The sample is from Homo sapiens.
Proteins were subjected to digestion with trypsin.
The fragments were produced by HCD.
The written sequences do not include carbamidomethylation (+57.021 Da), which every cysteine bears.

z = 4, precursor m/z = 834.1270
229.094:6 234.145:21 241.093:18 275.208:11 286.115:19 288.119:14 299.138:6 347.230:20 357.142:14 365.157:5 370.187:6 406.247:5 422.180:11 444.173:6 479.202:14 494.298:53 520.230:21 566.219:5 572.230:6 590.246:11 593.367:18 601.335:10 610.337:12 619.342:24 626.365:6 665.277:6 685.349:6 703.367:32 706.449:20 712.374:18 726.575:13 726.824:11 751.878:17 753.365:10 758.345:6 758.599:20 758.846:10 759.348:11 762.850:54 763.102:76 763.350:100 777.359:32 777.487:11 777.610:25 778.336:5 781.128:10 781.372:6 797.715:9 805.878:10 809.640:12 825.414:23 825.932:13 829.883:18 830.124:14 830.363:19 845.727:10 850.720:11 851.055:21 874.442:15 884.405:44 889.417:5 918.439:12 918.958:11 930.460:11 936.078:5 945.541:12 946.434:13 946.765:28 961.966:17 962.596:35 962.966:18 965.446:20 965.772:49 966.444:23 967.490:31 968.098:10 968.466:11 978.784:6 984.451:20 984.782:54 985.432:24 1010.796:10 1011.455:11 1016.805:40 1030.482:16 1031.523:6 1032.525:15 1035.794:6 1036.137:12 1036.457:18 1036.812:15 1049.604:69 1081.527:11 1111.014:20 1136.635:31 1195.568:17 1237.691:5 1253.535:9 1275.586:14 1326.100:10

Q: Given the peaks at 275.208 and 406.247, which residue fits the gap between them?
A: gap=131.039; residue=methionine (M); residue mass=131.040

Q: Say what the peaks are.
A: y2 +KK = 275.208 | y3 +M = 406.247 | y12++ = 751.878 | y13++ +F = 825.414 | y14++ +W = 918.439 | y15++ +S = 961.966 | y16++ +H = 1030.482 | y19++ +GLC = 1195.568 | y20++ +C = 1275.586 | y20+++ = 850.720 | y21++ +T = 1326.100 | y21+++ = 884.405 | y22+++ +W = 946.434 | y23+++ +G = 965.446 | y24+++ +G = 984.451 | y25+++ +P = 1016.805 | y26+++ +G = 1035.794 | b4 = 229.094 | b5 +G = 286.115 | b6-H2O = 365.157 | b7-H2O = 422.180 | b8-H2O = 479.202 | b9-H2O = 665.277 | p-NH3++++ = 829.883 | y20+++ 13C = 851.055 | y22+++ 13C = 946.765 | y24+++ 13C = 984.782 | y26+++ 13C = 1036.137

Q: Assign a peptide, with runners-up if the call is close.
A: GGGGGPGGWTCGLCHSWFPERDEYVAHMKK (prob. 99%)

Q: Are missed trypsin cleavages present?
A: Missed sites: 2, after R21 and K29.

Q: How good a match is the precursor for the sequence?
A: m/z (calc) = 834.1248; error = +2.6 ppm.

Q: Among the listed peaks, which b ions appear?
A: b4 and b5.